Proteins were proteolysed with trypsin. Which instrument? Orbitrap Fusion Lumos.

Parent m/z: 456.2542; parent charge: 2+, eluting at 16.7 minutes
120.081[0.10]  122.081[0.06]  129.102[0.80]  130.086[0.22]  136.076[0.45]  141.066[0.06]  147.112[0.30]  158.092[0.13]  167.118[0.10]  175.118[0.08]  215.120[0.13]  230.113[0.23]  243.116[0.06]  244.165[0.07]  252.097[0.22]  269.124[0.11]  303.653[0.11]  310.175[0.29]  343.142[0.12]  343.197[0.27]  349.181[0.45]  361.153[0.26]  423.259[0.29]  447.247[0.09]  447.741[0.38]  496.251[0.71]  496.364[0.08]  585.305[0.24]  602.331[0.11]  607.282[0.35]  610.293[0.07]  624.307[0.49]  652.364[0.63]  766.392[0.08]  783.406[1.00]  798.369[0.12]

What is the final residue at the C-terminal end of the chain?
Residue: lysine (K).

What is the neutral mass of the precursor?
The expression (m/z − 1.00728) × 2 evaluates to 910.494 Da.

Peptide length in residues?
The peptide is 7 residues long.

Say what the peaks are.
147.11 y1 +K, 310.18 y2 +Y, 423.26 y3 +L, 652.36 y5 +TQ, 783.41 y6 +M, 602.33 b5, 129.10 y1-H2O, 130.09 y1-NH3, 243.12 b2-NH3, 585.31 b5-NH3, 447.25 parent-H2O++, 447.74 parent-NH3++, 230.11 internal-TQ, 343.14 internal-MTQ-H2O, 343.20 internal-TQL, 361.15 internal-MTQ, 136.08 imm Y

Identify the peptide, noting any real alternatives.
  KMTQLYK, 0.99

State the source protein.
Dynein heavy chain (SS50377_18281, V6LE55), residues 1792 to 1798.

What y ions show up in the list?
y1, y2, y3, y5 and y6.

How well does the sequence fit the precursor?
Error in ppm: -0.9 (calculated m/z 456.2546).